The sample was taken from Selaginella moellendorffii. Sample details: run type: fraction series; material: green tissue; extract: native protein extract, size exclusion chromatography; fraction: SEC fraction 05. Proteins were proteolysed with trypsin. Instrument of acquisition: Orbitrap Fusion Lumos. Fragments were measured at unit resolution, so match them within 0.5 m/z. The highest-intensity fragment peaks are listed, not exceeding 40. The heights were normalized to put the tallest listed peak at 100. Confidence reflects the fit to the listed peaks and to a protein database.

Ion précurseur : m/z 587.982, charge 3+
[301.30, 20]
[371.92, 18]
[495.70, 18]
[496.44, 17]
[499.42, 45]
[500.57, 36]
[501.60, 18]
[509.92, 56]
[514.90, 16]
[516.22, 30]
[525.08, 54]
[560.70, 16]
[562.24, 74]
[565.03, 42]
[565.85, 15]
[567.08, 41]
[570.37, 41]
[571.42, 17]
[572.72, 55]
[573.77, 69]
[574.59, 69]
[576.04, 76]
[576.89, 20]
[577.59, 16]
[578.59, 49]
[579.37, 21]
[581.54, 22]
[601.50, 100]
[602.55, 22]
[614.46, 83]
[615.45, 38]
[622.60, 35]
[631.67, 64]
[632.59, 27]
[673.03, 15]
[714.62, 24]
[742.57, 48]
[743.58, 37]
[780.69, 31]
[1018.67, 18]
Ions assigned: [(601.50, "y5"), (301.30, "y5++"), (714.62, "y6"), (525.08, "b9++"), (581.54, "b10++"), (602.55, "y5 13C")]
Call: RPVFLSNSM[Oxidation]LPSLER
Probability correct: 90%
Molecular formula: C77H128N22O23S; Calculated mass: 1760.9243 Da; Explained intensity: 16%; Observed mass: 1760.924 Da; Stretches of unproven order: R1-M9, P11-R15